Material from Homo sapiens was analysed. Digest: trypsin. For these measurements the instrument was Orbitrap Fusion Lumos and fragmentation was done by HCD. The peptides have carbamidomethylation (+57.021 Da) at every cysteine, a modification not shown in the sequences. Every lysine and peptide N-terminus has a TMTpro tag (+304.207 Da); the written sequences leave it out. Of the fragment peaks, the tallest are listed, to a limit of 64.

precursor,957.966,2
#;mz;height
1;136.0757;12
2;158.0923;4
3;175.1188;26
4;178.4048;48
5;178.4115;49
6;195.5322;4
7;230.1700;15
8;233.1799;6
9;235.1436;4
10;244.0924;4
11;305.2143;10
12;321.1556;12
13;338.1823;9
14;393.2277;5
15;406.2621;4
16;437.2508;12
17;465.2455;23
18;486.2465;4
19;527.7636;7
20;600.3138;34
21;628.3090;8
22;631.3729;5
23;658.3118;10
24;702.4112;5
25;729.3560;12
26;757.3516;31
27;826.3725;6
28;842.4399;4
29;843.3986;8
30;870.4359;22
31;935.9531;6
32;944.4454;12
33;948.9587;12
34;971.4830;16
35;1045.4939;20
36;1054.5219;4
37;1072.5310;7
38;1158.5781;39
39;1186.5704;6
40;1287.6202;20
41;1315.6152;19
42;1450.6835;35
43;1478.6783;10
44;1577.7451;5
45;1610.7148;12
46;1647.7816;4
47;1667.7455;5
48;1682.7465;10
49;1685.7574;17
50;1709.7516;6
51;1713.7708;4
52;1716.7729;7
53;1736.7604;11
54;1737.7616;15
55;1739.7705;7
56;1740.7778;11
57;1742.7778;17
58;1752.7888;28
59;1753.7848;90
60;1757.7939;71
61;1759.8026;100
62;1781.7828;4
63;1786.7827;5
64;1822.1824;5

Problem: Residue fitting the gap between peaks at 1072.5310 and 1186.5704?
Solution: The distance between the peaks is 114.0394, which fits the residue mass of asparagine (N), 114.0429.

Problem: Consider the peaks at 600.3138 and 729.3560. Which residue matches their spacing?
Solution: The peaks are 129.0422 apart, matching glutamate (E) with residue mass 129.0426.

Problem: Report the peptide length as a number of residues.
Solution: Length: 12 residues.

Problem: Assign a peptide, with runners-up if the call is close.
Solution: CYELTTNEYVYR
Assignment confidence: 0.99

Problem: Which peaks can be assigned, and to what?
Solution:
y_9 1158.58
y_11 1450.68
y_4 600.31
b_3 757.35
y_1 175.12
b_1 465.25
b_4 870.44
y_8 1045.49
y_10 1287.62
b_8 1315.62
b_5 971.48
y_5 729.36
imm(Y) 136.08
y_3 437.25
y_7 944.45
y_2-NH3 321.16
p-H2O++ 948.96
tag ion 305.21
b_9 1478.68
y_2 338.18
b_2 628.31
y_6 843.40
b_6 1072.53
y_6-NH3 826.37
b_7 1186.57
b_10 1577.75
a_4 842.44
b_6-H2O 1054.52
NE internal 244.09
y_1-NH3 158.09

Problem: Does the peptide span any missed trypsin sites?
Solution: Count: 0.

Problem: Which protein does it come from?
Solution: Glucosidase 2 subunit beta (PRKCSH, P14314), residues 415 to 426.

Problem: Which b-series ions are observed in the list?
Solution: b1, b2, b3, b4, b5, b6, b7, b8, b9 and b10.